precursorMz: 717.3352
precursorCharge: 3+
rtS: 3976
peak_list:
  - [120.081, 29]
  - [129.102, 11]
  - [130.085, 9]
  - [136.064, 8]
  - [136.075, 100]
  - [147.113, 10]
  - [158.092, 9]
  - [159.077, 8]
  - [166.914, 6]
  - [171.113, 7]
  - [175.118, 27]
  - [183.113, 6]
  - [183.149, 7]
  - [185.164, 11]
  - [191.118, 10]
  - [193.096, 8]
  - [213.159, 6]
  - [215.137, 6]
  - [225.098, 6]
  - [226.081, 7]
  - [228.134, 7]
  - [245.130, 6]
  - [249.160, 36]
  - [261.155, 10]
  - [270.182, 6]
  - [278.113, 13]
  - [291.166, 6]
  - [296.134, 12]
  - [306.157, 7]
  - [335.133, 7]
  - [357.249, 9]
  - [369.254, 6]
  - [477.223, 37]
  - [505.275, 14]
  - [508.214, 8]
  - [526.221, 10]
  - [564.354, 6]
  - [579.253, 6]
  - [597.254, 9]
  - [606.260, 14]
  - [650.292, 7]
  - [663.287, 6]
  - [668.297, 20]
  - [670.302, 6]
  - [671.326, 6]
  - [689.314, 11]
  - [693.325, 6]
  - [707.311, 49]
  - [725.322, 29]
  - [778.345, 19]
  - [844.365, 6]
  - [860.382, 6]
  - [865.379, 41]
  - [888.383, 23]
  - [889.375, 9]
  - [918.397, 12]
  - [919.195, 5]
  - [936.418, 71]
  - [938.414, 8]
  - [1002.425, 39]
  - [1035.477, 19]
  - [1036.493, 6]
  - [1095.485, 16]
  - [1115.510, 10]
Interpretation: TGHTEAAGYNLVASATEGNMR - almost certain
Mods: none
Cleavages seen: 17 of 20
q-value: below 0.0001
Protein: serine-type D-Ala-D-Ala carboxypeptidase (dacA, B4EV04)
Protein positions: 243-263
Precursor neutral mass: 2148.984 Da
Peak labels: {"immonium Y": 136.08, "y1-NH3": 158.09, "b2": 159.08, "int VA": 171.11, "y1": 175.12, "int LV-CO": 185.16, "int LV": 213.16, "int NL": 228.13, "int YN": 278.11, "b3": 296.13, "y2": 306.16, "int GYN": 335.13, "y4": 477.22, "b5-H2O": 508.21, "b5": 526.22, "b6-H2O": 579.25, "b6": 597.25, "y5": 606.26, "b7-H2O": 650.29, "b7": 668.30, "y6-H2O": 689.31, "y6": 707.31, "b8": 725.32, "y7": 778.35, "a9": 860.38, "y8": 865.38, "b9": 888.38, "y9-H2O": 918.40, "y9": 936.42, "b10": 1002.43, "y10": 1035.48, "b11": 1115.51}

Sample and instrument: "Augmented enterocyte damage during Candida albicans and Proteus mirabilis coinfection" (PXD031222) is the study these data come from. Species in the dataset: Candida albicans and Proteus mirabilis HI4320. Conditions of this sample: strain: HI4320; medium: KBM cell culture medium; treatment: none (unconditioned medium); time: 5 h. The protease used was trypsin. Source instrument: Q Exactive HF.